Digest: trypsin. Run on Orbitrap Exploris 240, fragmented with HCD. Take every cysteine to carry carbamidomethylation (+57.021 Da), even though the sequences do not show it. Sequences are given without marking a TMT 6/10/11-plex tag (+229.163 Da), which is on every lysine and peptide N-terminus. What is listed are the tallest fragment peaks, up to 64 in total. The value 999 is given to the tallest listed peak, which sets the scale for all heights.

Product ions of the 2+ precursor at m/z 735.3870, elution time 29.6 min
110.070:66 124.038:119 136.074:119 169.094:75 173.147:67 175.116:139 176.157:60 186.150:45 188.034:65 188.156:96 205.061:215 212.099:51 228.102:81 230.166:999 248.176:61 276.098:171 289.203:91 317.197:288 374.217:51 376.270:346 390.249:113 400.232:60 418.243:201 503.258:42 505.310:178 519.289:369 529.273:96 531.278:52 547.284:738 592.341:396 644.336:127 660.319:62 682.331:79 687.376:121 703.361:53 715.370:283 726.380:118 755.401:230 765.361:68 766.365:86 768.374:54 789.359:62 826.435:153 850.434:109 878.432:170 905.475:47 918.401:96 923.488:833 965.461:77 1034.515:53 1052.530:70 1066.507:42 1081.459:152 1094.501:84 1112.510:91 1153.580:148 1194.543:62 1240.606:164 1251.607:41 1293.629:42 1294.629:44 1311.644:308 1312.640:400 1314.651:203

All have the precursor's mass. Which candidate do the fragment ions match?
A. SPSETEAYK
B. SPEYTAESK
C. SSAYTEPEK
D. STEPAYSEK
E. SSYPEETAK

D, i.e. STEPAYSEK.

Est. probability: 99%
Explained peaks:
136.074	imm. Y
169.094	int. PA
230.166	tag ion
289.203	a1
317.197	b1
376.270	y1
390.249	a2
400.232	b2-H2O
418.243	b2
505.310	y2
519.289	a3
529.273	b3-H2O
547.284	b3
592.341	y3
644.336	b4
687.376	a5
715.370	b5
726.380	p-H2O++
755.401	y4
826.435	y5
850.434	a6
878.432	b6
905.475	y6-H2O
923.488	y6
965.461	b7
1034.515	y7-H2O
1052.530	y7
1066.507	a8
1094.501	b8
1153.580	y8